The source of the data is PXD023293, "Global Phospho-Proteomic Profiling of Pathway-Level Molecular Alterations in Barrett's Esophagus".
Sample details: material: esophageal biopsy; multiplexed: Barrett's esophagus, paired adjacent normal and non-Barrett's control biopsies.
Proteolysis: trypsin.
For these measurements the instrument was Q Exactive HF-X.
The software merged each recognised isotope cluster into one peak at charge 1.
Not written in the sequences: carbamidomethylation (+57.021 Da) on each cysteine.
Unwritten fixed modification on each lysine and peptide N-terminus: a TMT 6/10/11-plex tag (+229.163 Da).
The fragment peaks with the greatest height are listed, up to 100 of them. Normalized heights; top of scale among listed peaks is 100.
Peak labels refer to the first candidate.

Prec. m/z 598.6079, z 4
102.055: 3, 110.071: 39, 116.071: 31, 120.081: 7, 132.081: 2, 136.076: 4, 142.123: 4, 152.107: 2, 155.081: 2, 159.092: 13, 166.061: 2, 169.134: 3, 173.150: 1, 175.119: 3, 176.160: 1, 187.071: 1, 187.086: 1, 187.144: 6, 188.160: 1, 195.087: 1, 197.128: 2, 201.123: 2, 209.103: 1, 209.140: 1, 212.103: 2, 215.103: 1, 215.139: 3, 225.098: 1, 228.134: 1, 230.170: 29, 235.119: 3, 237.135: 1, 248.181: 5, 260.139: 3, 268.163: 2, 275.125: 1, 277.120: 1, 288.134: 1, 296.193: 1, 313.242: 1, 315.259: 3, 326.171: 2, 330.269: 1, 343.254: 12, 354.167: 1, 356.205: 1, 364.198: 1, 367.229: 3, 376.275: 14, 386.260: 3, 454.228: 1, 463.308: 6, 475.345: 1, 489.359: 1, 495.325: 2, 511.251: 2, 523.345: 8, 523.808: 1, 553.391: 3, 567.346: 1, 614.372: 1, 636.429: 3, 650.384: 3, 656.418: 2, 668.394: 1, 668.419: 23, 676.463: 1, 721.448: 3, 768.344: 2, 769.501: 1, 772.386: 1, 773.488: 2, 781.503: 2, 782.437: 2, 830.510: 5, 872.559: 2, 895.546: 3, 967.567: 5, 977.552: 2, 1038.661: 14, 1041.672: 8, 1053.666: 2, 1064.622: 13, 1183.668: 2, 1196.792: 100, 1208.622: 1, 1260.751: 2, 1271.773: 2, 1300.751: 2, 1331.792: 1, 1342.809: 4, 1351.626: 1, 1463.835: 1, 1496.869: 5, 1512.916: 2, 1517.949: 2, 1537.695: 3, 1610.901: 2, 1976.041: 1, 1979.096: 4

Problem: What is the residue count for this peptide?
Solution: Its length is 17 residues.

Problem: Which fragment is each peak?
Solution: y1 at 376.275 | y2 at 523.345 | y3 at 636.429 | y4 at 773.488 | y5 at 830.510 | y6 at 967.567 | y7 at 1064.622 | y9 at 1300.751 | y11 at 1496.869 | y12 at 1610.901 | b1 at 343.254 | b3 at 553.391 | b4 at 668.419 | b5 at 781.503 | b6 at 895.546 | a1 at 315.259 | internal PLD at 326.171 | imm. H at 110.071 | imm. F at 120.081 | cleaved tag at 230.170

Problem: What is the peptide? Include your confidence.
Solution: LPLDINPVVHPHGHIFK (high)